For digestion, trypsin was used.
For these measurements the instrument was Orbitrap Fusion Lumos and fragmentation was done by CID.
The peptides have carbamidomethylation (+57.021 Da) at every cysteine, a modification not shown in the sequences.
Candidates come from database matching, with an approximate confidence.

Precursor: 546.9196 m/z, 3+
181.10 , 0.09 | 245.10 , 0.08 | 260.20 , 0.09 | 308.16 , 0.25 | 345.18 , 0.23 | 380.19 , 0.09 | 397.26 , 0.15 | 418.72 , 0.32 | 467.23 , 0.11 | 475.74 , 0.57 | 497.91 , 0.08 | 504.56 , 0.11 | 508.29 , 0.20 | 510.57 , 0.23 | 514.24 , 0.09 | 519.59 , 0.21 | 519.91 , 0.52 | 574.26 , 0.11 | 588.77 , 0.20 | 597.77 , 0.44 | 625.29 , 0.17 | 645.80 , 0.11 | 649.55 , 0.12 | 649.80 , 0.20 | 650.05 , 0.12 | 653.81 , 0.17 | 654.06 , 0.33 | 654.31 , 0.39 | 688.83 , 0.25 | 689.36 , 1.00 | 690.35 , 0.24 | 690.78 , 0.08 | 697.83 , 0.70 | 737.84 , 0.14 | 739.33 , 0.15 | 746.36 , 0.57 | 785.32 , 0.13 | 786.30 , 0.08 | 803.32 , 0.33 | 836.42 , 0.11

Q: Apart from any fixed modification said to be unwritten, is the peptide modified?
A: Yes, namely oxidation on M1.

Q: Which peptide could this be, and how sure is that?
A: {"M(+15.99)PSLEDNFYEHLK": "99%"}

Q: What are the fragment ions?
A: y2 +LK = 260.20, y3 +H = 397.26, y5 +YE = 689.36, y5²⁺ = 345.18, y6 +F = 836.42, y6²⁺ = 418.72, y7²⁺ +N = 475.74, y9²⁺ +ED = 597.77, y10²⁺ +L = 654.31, y11²⁺ +S = 697.83, y12²⁺ +P = 746.36, y12³⁺ = 497.91, b2 +M(+15.99)P = 245.10, b5 +SLE = 574.26, b7 +DN = 803.32, y4-H2O = 508.29, y7-NH3²⁺ = 467.23, y9-H2O²⁺ = 588.77, y10-NH3²⁺ = 645.80, y11-H2O²⁺ = 688.83, y12-NH3²⁺ = 737.84, b2-CH4SO = 181.10, b7-CH4SO = 739.33, b7-H2O = 785.32, b7-NH3 = 786.30, int. EHL = 380.19